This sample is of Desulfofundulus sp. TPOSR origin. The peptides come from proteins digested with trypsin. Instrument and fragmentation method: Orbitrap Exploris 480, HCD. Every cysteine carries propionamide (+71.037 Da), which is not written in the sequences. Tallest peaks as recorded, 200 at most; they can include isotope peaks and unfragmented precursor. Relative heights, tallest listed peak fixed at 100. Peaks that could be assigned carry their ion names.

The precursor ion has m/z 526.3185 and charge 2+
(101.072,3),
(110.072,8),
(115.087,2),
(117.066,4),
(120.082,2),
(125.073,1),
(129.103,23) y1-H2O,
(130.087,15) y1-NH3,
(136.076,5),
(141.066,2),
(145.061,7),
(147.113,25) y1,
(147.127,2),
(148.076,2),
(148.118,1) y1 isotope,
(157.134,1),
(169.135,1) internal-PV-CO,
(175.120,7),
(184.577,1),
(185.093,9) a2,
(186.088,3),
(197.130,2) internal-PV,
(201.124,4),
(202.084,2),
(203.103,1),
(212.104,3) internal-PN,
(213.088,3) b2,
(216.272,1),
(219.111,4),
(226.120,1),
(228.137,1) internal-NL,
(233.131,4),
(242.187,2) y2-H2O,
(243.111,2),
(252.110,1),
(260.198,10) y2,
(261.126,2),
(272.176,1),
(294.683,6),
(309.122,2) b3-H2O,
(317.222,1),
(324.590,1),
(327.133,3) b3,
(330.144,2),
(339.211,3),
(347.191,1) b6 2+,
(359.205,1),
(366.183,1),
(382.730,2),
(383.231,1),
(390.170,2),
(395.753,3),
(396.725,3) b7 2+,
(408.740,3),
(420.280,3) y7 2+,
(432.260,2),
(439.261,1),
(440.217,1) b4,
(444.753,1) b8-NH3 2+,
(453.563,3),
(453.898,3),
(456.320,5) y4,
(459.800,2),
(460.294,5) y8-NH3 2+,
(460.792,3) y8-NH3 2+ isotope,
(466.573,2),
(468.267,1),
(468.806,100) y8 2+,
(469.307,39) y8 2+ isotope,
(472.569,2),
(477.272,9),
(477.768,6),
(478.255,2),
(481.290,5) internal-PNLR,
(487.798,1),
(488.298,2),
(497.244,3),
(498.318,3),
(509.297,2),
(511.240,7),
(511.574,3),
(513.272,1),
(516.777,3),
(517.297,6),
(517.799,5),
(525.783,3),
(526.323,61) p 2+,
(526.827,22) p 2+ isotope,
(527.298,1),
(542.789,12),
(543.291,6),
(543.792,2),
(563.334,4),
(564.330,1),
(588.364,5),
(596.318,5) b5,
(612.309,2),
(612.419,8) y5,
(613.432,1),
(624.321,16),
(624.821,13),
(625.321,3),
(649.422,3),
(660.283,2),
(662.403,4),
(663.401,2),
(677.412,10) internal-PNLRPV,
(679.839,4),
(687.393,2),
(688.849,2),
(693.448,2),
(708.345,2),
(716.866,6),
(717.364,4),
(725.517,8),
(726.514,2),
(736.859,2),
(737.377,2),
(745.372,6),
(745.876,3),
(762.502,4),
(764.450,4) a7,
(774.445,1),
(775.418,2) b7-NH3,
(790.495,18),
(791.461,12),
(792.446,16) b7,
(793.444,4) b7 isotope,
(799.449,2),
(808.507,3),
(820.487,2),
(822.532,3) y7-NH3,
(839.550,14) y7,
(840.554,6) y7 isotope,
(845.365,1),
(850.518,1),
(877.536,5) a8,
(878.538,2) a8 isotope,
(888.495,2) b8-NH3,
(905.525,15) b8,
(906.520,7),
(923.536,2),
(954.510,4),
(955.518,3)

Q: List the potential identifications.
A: {"DPNLRPVLK": "very strong, 99%"}

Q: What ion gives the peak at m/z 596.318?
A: m/z 596.318 is assigned as b5, that is, the first 5 residues (DPNLR), charge 1+.

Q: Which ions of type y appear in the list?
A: y1, y2, y4, y5, y7 and y8.

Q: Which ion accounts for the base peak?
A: Identity of m/z 468.806: y8 2+ - the last 8 residues (PNLRPVLK), charge 2+.

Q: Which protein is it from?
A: Small ribosomal subunit protein uS9 (rpsI, A0A1M6GB14, Desulfofundulus thermosubterraneus), residues 91 to 99.